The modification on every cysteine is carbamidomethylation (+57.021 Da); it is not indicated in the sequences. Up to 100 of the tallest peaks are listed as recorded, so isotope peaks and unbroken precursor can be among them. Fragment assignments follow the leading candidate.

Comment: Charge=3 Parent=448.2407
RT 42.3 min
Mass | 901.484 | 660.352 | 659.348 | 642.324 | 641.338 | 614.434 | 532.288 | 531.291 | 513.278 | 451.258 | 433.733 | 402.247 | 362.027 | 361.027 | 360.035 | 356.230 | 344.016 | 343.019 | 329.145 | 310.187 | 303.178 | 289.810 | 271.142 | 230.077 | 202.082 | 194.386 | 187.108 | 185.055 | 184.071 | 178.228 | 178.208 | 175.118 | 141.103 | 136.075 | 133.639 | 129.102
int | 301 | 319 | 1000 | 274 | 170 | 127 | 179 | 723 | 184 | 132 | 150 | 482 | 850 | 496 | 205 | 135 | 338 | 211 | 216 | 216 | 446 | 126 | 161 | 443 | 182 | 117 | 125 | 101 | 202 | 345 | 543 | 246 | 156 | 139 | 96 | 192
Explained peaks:
y1 +R 175.118
y2 +Q 303.178
y3 +V 402.247
y4 +E 531.291
y5 +Q 659.348
y6 +K(gg) 901.484
b2 +ND 230.077
b3 +V 329.145
y4-H2O 513.278
y5-H2O 641.338
y5-NH3 642.324
a2 202.082
int. LK(gg) 356.230
y5 13C 660.352
Proposed peptide: NDVLK(gg)QEVQR [0.99]
Mods: a diglycine remnant of ubiquitin on K5
Formula: C55H95N19O20
Theoretical neutral mass: 1341.7001 Da
Mass error: +0.1 ppm
Bonds covered: 8 of 9
Species: Homo sapiens

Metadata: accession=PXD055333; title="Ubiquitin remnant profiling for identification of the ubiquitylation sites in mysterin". Organism of origin: Homo sapiens. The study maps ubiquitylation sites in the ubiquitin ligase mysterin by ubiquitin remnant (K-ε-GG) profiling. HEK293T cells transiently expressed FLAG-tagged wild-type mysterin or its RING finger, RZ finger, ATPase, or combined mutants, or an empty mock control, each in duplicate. The sample: strain: HEK293T; material: cells; genotype: mysterin ATPase mutant (K2426A/K2775A) overexpression; extract: K-ε-GG ubiquitin remnant peptide enrichment. Protein digestion was performed with trypsin. Fragmentation was carried out by HCD, with Orbitrap Fusion Lumos as the instrument.